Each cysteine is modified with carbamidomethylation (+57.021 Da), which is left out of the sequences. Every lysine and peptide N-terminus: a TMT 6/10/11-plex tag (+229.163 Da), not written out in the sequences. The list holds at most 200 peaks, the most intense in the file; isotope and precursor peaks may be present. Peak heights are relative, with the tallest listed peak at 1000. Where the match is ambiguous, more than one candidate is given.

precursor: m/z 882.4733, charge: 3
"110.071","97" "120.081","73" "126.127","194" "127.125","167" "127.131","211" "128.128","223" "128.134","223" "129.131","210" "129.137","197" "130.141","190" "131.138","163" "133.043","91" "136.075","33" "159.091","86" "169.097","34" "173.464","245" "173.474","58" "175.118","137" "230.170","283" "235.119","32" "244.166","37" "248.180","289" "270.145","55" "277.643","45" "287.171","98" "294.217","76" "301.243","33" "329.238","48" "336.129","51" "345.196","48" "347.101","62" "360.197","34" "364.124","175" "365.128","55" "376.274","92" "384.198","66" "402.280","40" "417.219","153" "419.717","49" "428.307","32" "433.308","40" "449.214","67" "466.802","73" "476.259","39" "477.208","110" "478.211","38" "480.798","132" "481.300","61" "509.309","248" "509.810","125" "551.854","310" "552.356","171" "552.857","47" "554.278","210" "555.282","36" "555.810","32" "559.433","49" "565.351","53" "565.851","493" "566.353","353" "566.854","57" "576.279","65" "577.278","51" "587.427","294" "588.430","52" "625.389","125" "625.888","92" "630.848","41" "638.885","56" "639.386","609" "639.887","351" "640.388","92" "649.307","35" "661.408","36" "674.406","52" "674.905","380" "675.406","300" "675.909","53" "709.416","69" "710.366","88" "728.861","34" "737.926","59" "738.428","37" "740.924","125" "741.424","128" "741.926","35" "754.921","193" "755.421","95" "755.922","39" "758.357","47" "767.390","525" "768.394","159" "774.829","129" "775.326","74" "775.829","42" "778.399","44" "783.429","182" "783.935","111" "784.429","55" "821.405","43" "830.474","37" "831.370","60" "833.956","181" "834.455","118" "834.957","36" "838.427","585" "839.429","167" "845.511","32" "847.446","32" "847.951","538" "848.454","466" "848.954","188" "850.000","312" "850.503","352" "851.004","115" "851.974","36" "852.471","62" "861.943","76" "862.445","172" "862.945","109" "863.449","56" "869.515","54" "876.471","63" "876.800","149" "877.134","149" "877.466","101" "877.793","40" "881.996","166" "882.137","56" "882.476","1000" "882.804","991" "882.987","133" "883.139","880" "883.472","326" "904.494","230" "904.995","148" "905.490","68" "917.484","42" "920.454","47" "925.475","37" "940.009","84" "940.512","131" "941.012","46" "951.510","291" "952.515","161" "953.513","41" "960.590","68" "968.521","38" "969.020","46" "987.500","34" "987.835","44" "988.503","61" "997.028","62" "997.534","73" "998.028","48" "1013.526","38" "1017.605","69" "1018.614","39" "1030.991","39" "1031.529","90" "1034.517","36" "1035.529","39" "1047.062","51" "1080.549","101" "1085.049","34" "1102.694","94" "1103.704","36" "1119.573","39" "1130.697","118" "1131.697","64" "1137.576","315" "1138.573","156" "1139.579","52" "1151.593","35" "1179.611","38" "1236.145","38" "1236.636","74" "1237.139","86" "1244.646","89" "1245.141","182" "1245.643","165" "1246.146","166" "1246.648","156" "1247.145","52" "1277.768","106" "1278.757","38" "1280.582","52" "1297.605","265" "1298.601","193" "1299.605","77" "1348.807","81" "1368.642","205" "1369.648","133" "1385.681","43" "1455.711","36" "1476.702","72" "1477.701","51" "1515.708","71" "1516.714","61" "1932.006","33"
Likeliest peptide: KPFEGLFACGELAGGVHGANR (very high, 99%)
PTMs: only the fixed ones
Molecular formula: C112[13C]8H187N31[15N]2O32S
Monoisotopic mass: 2644.3950 Da
Cleavages seen: 17 of 20
Species: Chaetomium thermophilum
Precursor neutral mass: 2644.398 Da
Residues the ladder does not order: P2-E4, A19-N20
Annotated peaks: 882.48 p(3+); 882.80 p(3+) isotope; 883.14 p(3+) 2nd isotope; 639.39 b7(2+); 838.43 y9; 847.95 b11(2+); 767.39 y8; 565.85 b6(2+); 848.45 b11(2+) isotope; 674.91 b8(2+); 566.35 b6(2+) isotope; 639.89 b7(2+) isotope; 883.47 p(3+) 3rd isotope; 1137.58 y12; 675.41 b8(2+) isotope; 587.43 b1; 951.51 y10; 230.17 tag ion; 1297.61 y13; 509.31 b5(2+); 904.49 b12(2+); 128.13 tag reporter; 128.13 tag reporter; 127.13 tag reporter; 129.13 tag reporter; 554.28 y5; 1368.64 y14; 129.14 tag reporter; 126.13 tag reporter; 754.92 b9(2+); 1298.60 y13 isotope; 130.14 tag reporter; 848.95 b11(2+) 2nd isotope; 783.43 b10(2+); 127.13 tag reporter; 839.43 y9 isotope; 131.14 tag reporter; 952.52 y10 isotope; 768.39 y8 isotope; 1138.57 y12 isotope; 417.22 y4; 876.80 p-17(3+); 877.13 p-17(3+) isotope; 905.00 b12(2+) isotope; 175.12 y1; 1369.65 y14 isotope; 480.80 b4(2+); 940.51 b13(2+) isotope; 509.81 b5(2+) isotope; 1130.70 b6; 783.94 b10(2+) isotope; 1277.77 b7; 877.47 p-17(3+) 2nd isotope; 1080.55 y11; 110.07 imm(H); 755.42 b9(2+) isotope; 1102.69 a6; 640.39 b7(2+) 2nd isotope; 133.04 imm(C(cam)); 710.37 y7; 1237.14 b20(2+) 2nd isotope; 940.01 b13(2+); 1348.81 b8; 1299.61 y13 2nd isotope; 294.22 b1(2+); 1236.64 b20(2+) isotope; 997.53 b15(2+) isotope; 120.08 imm(F); 1515.71 y15; 1017.61 b5; 960.59 b4; 905.49 b12(2+) 2nd isotope; 384.20 y8(2+); 1131.70 b6 isotope; 876.47 p-18(3+); 997.03 b15(2+); 347.10 int. CGE; 481.30 b4(2+) isotope; 1516.71 y15 isotope; 566.85 b6(2+) 2nd isotope; 675.91 b8(2+) 2nd isotope; 588.43 b1 isotope; 1139.58 y12 2nd isotope; 1280.58 y13-17; 559.43 a1; 419.72 y9(2+); 998.03 b15(2+) 2nd isotope; 758.36 y15(2+); 941.01 b13(2+) 2nd isotope; 969.02 b14(2+) isotope; 277.64 y5(2+); 821.41 y9-17; 953.51 y10 2nd isotope; 877.79 p-17(3+) 3rd isotope; 755.92 b9(2+) 2nd isotope; 1119.57 y12-18; 1018.61 b5 isotope; 476.26 y10(2+); 1236.15 b20(2+); 968.52 b14(2+); 555.28 y5 isotope; 1103.70 a6 isotope; 649.31 y13(2+); 360.20 y3

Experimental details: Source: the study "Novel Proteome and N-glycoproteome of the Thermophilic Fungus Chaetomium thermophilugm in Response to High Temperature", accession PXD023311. The sample analysed here came from Thermochaetoides thermophila. Sample details: strain: CGMCC 3.17990; material: mycelium; medium: CCM medium; time: 3 days growth; temperature: 30, 50 and 55 °C mixed in one TMT set; fraction: 1. enzyme=trypsin. The spectra come from Q Exactive Plus, and fragmentation was by HCD.